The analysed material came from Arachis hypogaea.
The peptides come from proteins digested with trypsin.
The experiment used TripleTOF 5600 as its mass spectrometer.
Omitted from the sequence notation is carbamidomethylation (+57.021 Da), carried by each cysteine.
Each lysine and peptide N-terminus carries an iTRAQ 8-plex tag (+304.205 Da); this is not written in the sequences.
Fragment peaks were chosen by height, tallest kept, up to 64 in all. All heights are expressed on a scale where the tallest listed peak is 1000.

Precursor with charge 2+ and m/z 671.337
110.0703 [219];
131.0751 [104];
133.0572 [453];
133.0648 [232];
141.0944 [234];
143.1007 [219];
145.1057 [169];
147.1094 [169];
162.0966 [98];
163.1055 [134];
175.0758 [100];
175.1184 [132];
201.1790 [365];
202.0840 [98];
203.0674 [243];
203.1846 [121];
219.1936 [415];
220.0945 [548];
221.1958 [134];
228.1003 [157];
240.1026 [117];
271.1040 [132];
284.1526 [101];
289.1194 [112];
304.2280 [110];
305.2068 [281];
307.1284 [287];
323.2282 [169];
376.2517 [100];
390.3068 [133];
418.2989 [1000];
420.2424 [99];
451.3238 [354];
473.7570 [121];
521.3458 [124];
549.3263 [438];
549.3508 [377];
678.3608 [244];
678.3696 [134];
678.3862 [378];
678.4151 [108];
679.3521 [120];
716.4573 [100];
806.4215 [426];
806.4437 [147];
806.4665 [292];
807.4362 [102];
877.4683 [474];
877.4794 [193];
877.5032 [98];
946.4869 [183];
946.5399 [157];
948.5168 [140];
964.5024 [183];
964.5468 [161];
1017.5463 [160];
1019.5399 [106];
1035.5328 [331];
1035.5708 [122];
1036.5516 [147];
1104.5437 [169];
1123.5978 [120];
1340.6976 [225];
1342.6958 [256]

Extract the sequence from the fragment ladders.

Precursor record: m/z 671.337 | charge 2+ | neutral mass 1340.659 Da.

Starting from a proton (1.007), the b series reads from the N-terminus:
b1 418.2989: +417.2916 = L/I with the terminal +304.21
b2 549.3263: +131.0274 = M
b3 678.3862: +129.0599 = E
b4 806.4437: +128.0575 = Q
b5 877.4794: +71.0357 = A
b6 964.5024: +87.0230 = S
b7 1035.5328: +71.0304 = A
What remains between the final b ion and the whole peptide (MH+, less water)? 288.12 = a gap that this step does not resolve

So far the sequence reads LMEQASA[288.12], with masses in place of the unread parts. L stands for leucine or isoleucine, which have the same mass.

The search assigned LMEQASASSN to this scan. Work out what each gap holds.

SSN weighs 288.107, for the gap of 288.12.
Calculated mass 1340.655 Da; observed 1340.659 Da.

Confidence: confident, 99%
Ion assignments: y2 (220.0945) | y3 (307.1284) | b1 (418.2989) | b2 (549.3263) | b3 (678.3862) | b4 (806.4437) | b5 (877.4794) | b6 (964.5024) | b7 (1035.5328) | y2-H2O (202.0840) | y2-NH3 (203.0674) | y3-H2O (289.1194) | b6-H2O (946.4869) | b7-H2O (1017.5463) | a1 (390.3068) | a2 (521.3458)